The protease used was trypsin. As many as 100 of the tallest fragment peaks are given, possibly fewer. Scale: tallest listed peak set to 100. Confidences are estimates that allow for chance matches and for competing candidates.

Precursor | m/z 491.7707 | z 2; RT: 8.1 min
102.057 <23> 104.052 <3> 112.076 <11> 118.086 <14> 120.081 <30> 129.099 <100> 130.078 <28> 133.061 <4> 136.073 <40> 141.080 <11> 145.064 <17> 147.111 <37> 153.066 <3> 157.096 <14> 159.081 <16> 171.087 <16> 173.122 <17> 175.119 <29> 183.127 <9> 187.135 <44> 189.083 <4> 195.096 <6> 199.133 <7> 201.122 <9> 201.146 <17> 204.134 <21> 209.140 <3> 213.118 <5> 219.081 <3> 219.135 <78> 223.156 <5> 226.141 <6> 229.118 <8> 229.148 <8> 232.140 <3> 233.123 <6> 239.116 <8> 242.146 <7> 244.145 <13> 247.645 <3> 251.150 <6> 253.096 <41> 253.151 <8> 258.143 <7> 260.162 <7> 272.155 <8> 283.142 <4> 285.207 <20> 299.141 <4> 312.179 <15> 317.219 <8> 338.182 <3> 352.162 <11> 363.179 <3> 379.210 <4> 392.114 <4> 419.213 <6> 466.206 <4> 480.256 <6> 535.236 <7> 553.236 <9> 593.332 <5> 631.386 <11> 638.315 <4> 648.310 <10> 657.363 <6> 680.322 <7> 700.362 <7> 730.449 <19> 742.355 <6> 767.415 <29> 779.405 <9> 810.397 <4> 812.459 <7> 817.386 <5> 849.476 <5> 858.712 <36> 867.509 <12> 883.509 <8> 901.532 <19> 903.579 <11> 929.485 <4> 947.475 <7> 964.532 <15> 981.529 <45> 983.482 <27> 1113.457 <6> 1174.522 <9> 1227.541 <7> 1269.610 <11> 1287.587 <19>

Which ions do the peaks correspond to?
y1 = 147.111; y2 = 204.134; y3 = 317.219; y6 = 631.386; y7 = 730.449; y8 = 867.509; b2 = 253.096; b3 = 352.162; b4 = 466.206; b5 = 553.236; b7 = 779.405; b5-H2O = 535.236; b6-H2O = 648.310

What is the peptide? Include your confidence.
- DHVNSLLGK, probability 0.99

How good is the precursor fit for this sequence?
The computed m/z is 491.7694; the error is therefore +2.5 ppm.